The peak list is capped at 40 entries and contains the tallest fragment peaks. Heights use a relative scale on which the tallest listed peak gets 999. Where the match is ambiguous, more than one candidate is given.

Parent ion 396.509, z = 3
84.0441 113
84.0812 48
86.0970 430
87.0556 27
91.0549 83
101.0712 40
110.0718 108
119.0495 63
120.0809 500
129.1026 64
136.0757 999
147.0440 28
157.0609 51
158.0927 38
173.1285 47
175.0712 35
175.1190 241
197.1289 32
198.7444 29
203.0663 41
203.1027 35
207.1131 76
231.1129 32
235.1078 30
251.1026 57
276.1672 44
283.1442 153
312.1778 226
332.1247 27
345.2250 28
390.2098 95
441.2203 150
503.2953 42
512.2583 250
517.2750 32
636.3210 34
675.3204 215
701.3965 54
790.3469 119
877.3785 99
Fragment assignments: 175.1190 y1; 312.1778 y2; 441.2203 y3; 512.2583 y4; 675.3204 y5; 790.3469 y6; 877.3785 y7; 158.0927 y1-NH3; 283.1442 a2; 175.0712 SD-CO internal; 203.0663 SD internal; 207.1131 FS-CO internal; 235.1078 FS internal; 84.0441 Imm-E-H2O; 110.0718 Imm-H; 120.0809 Imm-F; 136.0757 Imm-Y
Best match: YFSDYAEHR
Estimated probability: 0.99
Other candidates: none close
PTMs: none; Matched intensity: 70%; Cleavages seen: 7 of 8; Protein match: ATP synthase f chain, mitochondrial-related (G4LVE7); Residues: 92-100; Taxon: Schistosoma mansoni; Order not shown by the fragments: Y1-F2

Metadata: The sample analysed here came from Schistosoma mansoni. The sample: material: esophageal fragment; time: adult, 45 days after mouse infection. Enzymatic digestion was performed using trypsin.